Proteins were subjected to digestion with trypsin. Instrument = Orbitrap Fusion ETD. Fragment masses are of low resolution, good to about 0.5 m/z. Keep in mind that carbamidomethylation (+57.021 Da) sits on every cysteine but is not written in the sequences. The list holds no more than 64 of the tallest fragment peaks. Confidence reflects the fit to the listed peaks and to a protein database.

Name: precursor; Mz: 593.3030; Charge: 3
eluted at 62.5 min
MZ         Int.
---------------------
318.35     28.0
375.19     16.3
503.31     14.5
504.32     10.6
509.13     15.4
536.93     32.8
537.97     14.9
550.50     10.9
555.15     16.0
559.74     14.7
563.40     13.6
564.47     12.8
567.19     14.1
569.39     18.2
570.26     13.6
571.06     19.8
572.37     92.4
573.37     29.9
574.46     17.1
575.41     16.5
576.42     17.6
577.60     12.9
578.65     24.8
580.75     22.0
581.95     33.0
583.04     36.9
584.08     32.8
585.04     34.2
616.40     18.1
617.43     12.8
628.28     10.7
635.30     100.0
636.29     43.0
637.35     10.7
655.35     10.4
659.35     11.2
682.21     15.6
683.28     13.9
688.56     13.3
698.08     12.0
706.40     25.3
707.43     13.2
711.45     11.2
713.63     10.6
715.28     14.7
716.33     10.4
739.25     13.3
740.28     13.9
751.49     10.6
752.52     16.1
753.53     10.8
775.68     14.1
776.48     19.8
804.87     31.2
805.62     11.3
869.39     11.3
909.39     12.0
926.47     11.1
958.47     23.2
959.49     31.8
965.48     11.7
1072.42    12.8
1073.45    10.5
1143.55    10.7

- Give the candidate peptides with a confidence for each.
  YLNSGGFIGYAPYISR 0.99

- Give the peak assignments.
  635.30 y5
572.37 b11^2+
636.29 y5 M+1
536.93 b10^2+
318.35 y5^2+
706.40 y6
375.19 y3
563.40 b11-18^2+
739.25 b7
707.43 y6 M+1
1072.42 b10
909.39 b9
869.39 y7
926.47 y8
1143.55 b11
751.49 y14^2+
1073.45 b10 M+1

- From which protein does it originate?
  Procollagen-lysine,2-oxoglutarate 5-dioxygenase 2 (Plod2, Q9R0B9), residues 163 to 178.